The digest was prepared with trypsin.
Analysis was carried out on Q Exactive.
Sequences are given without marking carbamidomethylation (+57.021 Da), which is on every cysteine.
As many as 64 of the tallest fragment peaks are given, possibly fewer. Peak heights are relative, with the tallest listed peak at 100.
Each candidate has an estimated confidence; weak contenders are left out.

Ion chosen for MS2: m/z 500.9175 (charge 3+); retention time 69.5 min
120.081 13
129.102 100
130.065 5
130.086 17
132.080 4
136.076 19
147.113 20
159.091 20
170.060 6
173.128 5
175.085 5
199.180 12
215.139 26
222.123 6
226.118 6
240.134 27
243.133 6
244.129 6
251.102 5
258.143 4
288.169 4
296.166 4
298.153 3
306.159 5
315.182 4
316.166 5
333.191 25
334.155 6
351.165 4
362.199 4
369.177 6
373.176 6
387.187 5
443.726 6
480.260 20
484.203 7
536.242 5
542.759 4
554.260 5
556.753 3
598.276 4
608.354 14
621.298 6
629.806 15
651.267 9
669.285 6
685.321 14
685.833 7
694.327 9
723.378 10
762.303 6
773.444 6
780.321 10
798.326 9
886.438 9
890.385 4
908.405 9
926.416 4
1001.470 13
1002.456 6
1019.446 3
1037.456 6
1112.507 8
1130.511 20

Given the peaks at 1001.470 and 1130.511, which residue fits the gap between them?
Measured gap 129.041 versus residue mass 129.043: a match to glutamate (E).

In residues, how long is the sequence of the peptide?
A total of 11 residues.

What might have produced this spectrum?
- IEKEDYDKFWK: almost certain, 99%

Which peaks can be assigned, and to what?
147.113 y1, 333.191 y2, 480.260 y3, 608.354 y4, 723.378 y5, 362.199 y5(2+), 886.438 y6, 443.726 y6(2+), 1001.470 y7, 1130.511 y8, 629.806 y9(2+), 694.327 y10(2+), 243.133 b2, 129.102 y1-H2O, 130.086 y1-NH3, 315.182 y2-H2O, 316.166 y2-NH3, 296.166 y4-NH3(2+), 1112.507 y8-H2O, 556.753 y8-H2O(2+), 621.298 y9-NH3(2+), 685.321 y10-H2O(2+), 598.276 b5-NH3, 215.139 a2, 240.134 int. EK-H2O, 244.129 int. DK, 258.143 int. EK, 306.159 int. FW-CO, 334.155 int. FW, 369.177 int. EKE-H2O, 387.187 int. EKE, 554.260 int. YDKF, 120.081 Imm-F, 136.076 Imm-Y, 159.091 Imm-W

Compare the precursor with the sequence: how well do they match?
m/z (calc) = 500.9172; error = +0.7 ppm.

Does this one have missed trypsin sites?
2 missed, following K3 and K8.

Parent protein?
HSP90B (MEDL_30224, A0A8S3SEB5), residues 139 to 149.

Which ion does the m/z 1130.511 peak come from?
The peak at m/z 1130.511 is assigned to y8, which represents the last 8 residues (EDYDKFWK), charge 1+.